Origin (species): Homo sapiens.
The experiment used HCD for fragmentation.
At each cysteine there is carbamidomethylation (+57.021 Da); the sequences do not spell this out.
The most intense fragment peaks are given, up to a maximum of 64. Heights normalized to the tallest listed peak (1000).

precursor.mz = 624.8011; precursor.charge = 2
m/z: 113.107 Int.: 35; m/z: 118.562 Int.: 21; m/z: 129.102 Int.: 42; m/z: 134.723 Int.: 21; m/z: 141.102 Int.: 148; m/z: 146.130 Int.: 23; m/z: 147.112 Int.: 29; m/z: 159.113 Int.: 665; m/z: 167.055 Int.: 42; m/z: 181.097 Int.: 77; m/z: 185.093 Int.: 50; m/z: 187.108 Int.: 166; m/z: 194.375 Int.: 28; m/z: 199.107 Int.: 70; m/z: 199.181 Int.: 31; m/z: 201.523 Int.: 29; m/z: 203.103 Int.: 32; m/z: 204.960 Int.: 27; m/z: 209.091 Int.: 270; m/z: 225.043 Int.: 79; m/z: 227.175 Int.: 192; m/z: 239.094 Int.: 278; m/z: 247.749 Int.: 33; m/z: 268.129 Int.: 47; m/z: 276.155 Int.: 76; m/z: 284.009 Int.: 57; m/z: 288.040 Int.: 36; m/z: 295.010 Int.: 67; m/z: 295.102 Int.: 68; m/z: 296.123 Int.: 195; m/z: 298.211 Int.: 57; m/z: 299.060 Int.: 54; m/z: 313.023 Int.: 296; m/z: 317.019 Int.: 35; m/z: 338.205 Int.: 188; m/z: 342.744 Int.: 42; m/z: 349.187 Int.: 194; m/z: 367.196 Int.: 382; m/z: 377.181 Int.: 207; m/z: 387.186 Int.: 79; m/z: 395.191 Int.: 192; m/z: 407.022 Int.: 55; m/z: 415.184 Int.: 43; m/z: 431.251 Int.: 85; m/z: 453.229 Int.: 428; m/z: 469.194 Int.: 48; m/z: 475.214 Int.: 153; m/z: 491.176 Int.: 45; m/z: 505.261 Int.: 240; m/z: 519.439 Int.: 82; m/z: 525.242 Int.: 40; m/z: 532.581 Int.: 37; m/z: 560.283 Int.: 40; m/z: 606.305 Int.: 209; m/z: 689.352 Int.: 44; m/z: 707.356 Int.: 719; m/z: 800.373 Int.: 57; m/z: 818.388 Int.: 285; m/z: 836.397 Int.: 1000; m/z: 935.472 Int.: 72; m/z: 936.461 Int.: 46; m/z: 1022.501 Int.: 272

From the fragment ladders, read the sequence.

Since the precursor at m/z 624.8011 has charge 2+, its neutral mass is 1247.588 Da.

For the y series, read from the C-terminus and start from water plus a proton (19.018):
y1 147.112: +128.094 = K
y2 276.155: +129.043 = E
y4 505.261: +229.106 = possibly Q + T
y5 606.305: +101.044 = T
y6 707.356: +101.051 = T
y7 836.397: +129.041 = E
y8 935.472: +99.075 = V
y9 1022.501: +87.029 = S
Last y -> MH+ (whole peptide): 226.09 = possibly E + P

That gives [gap 226.09]SVETT[gap 229.106]EK; these steps do not settle the rest.

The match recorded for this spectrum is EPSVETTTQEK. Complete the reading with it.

- EP: calculated 226.095, observed 226.09
- TQ: calculated 229.106, observed 229.106
Its calculated mass is 1247.588 Da, and the precursor gives 1247.588.

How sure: confident, 99%
Fragment matches: y7 = 836.397, y6 = 707.356, internal SV-CO = 159.113, y7-H2O = 818.388, y9 = 1022.501, b2-H2O = 209.091, y4 = 505.261, y5 = 606.305, b3-H2O = 296.123, b4-H2O = 395.191, internal SV = 187.108, y3-NH3 = 387.186, y2 = 276.155, y8 = 935.472, a2 = 199.107, internal PS = 185.093, y6-H2O = 689.352, y1-H2O = 129.102, y10²⁺ = 560.283, internal TT = 203.103, y1 = 147.112